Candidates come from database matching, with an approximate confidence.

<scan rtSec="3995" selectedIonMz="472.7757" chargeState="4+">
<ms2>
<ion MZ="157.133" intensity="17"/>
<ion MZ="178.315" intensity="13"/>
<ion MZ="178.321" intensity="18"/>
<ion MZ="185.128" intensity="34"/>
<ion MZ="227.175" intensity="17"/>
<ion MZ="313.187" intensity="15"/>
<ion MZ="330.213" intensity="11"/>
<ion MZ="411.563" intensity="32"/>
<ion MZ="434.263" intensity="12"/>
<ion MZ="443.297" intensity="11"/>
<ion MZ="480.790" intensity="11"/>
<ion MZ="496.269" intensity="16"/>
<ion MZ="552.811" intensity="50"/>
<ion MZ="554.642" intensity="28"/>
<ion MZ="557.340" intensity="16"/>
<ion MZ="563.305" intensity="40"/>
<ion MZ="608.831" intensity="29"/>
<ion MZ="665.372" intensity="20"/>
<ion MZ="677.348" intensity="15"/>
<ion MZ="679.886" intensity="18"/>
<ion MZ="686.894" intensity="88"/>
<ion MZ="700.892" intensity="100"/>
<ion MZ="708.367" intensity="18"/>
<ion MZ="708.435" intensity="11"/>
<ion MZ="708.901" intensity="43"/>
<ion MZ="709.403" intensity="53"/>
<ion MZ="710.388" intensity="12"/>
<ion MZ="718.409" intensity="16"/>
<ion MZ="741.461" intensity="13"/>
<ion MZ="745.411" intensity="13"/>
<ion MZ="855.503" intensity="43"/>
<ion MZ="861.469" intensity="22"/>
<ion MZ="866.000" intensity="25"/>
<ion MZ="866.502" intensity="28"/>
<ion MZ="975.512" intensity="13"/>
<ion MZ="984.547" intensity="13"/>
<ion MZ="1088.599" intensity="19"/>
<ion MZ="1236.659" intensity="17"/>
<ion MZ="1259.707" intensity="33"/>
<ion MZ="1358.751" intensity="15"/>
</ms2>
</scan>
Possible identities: {"LIAVGYDPVYGARPLKR": "90%"}
Explained intensity: 14%
Ions assigned: y8²⁺ 480.790, y15³⁺ 554.642, b2 +LI 227.175, c12 1236.659, c14²⁺ +RP 745.411, c16²⁺ +LK 866.000, c16²⁺ M+1 866.502

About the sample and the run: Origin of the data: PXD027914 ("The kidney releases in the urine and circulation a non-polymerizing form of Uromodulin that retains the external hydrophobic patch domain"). Sample conditions: organism: Homo sapiens; method: Orbitrap Fusion Lumos, trypsin digest, EThcD. Protein cleavage by trypsin. Precursor fragmentation: EThcD.